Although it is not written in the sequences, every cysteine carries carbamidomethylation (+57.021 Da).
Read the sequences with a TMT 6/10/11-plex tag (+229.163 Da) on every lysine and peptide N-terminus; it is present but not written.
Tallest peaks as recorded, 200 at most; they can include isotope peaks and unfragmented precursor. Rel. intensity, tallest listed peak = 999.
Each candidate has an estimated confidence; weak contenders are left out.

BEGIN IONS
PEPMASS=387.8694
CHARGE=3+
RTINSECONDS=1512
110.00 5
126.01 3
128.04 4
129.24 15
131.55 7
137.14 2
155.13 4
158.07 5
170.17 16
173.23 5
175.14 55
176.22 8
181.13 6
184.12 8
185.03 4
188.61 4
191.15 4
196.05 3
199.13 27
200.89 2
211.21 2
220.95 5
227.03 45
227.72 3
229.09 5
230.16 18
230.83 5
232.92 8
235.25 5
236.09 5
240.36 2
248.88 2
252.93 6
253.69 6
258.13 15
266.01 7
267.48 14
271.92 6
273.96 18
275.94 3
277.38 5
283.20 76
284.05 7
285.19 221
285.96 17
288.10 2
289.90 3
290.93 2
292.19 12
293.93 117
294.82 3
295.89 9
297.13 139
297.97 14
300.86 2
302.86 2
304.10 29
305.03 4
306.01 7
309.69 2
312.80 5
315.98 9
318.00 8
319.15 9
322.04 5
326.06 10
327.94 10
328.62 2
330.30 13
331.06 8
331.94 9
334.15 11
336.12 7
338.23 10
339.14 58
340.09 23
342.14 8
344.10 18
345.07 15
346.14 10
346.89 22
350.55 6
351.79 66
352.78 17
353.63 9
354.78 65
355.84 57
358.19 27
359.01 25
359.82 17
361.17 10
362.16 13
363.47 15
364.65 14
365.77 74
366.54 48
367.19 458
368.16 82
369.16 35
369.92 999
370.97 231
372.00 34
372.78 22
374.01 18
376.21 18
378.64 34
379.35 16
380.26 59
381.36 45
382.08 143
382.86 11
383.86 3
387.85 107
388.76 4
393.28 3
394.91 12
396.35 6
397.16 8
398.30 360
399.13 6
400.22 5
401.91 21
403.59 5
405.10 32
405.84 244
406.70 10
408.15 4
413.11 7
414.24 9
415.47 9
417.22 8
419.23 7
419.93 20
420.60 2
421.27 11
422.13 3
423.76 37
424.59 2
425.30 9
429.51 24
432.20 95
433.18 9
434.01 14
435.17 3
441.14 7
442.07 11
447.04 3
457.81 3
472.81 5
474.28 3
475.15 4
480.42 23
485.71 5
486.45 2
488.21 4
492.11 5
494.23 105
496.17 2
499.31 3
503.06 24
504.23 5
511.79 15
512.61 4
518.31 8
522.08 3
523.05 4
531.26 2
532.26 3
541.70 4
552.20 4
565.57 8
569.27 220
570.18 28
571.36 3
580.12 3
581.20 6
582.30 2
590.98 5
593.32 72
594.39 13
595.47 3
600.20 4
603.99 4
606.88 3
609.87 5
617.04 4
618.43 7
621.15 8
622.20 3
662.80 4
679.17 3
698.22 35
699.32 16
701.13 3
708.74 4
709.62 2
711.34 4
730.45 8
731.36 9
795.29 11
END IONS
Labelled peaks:
* 175.14 = y1
* 304.10 = y2
* 432.20 = y3
* 569.27 = y4
* 285.19 = y4++
* 698.22 = y5
* 398.30 = y6++
* 367.19 = b1
* 593.32 = b3
* 297.13 = b3++
* 365.77 = b4++
* 494.23 = b6++
* 339.14 = a1
* 382.08 = parent-H2O+++
* 368.16 = b1 M+1
* 433.18 = y3 M+1
* 570.18 = y4 M+1
* 594.39 = b3 M+1
* 699.32 = y5 M+1
Sequence: HPEHQER
Conf.: 0.99
PTMs: only the fixed ones; Elemental formula: C46[13C]4H77N16[15N]O15; Calculated mass: 1160.5890 Da; Mass error: -2.2 ppm; Matched intensity: 38%; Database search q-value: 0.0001; Observed mass: 1160.586 Da

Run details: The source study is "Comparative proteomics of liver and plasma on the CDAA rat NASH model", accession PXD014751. Sample organism: Rattus norvegicus. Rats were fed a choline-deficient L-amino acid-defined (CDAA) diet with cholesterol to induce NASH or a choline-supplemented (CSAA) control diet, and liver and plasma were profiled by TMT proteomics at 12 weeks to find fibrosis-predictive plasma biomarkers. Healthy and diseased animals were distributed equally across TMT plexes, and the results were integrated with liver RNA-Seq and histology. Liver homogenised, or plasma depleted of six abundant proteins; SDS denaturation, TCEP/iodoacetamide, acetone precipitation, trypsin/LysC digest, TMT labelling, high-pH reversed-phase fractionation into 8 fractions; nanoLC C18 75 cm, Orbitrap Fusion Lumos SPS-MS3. Sample details: strain: Han Wistar (RjHan:WI); time: 12 weeks on diet; diet: CDAA and CSAA animals mixed in one TMT plex. Enzyme used for proteolysis: trypsin. Spectra were acquired by CID fragmentation; the instrument was Orbitrap Fusion Lumos. Expect fragment mass errors of up to 0.5 m/z.